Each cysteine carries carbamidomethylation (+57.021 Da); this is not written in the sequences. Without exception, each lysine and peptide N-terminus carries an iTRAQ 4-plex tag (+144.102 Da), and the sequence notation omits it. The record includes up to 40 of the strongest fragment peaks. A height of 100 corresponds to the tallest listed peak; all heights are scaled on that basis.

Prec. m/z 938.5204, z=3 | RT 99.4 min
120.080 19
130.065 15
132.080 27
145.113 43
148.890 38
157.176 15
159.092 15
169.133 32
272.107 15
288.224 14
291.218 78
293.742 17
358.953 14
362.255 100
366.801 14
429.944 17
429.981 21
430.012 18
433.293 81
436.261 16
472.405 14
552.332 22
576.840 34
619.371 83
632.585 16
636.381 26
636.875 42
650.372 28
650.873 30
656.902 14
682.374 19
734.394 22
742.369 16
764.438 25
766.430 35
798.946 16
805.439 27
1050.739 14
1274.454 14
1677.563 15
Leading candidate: FLFVDKNFINSPVAQADWAAK
Confidence: secure
Mods: only the fixed ones
Calculated monoisotopic mass: 2812.5278 Da
Mass error: +4.1 ppm
Bonds covered: 10 of 20
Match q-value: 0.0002
Species: Homo sapiens
Measured neutral mass: 2812.539 Da
Assigned peaks:
120.080 19 immonium F
130.065 15 ?
132.080 27 ?
145.113 43 ?
148.890 38 ?
157.176 15 ?
159.092 15 immonium W
169.133 32 ?
272.107 15 ?
288.224 14 ?
291.218 78 y1
293.742 17 ?
358.953 14 ?
362.255 100 y2
366.801 14 ?
429.944 17 ?
429.981 21 ?
430.012 18 ?
433.293 81 y3
436.261 16 ?
472.405 14 ?
552.332 22 b3
576.840 34 b7++
619.371 83 y4
632.585 16 ?
636.381 26 ?
636.875 42 ?
650.372 28 b8++
650.873 30 b8++ M+1
656.902 14 ?
682.374 19 ?
734.394 22 y5
742.369 16 ?
764.438 25 ?
766.430 35 b5
798.946 16 b11-NH3++
805.439 27 y6
1050.739 14 ?
1274.454 14 ?
1677.563 15 ?

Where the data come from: Organism of origin: Homo sapiens. Experimental condition: material: brain vessel tissue; groups in itraq mix: control and three intracranial aneurysm subgroups (pooled). The peptides come from proteins digested with trypsin. The measurements used LTQ Orbitrap as the mass spectrometer and HCD for fragmentation.